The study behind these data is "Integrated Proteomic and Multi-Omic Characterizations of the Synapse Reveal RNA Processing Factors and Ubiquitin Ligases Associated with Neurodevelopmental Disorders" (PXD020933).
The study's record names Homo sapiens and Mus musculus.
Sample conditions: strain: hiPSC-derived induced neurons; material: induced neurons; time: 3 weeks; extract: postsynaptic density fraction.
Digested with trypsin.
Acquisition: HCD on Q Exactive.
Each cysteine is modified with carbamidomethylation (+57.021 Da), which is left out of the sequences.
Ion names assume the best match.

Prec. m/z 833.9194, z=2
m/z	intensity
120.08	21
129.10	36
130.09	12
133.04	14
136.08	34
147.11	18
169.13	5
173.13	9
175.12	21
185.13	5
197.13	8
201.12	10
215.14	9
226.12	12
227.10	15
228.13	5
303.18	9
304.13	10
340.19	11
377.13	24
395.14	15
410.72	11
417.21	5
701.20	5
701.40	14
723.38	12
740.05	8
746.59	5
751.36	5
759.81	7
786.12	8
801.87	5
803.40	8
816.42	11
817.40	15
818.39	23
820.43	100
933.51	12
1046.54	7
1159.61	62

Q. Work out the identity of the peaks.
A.
y(1)	175.12
y(3)	303.18
y(7)	723.38
y(8)	820.43
y(8) 2+	410.72
y(9)	933.51
y(11)	1159.61
b(3)	395.14
y(8)-NH3	803.40
b(3)-H2O	377.13
internal-PE	227.10
internal-LPE	340.19
imm(F)	120.08
imm(C(cam))	133.04

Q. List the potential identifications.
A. FSCLPELPPPPEGAR
Estimated confidence: 99%
Competing matches: -

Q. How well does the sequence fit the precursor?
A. Calculated m/z: 833.9165; error: +3.5 ppm.

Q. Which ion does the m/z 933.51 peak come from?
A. m/z 933.51 represents y(9), namely the last 9 residues (LPPPPEGAR), charge 1+.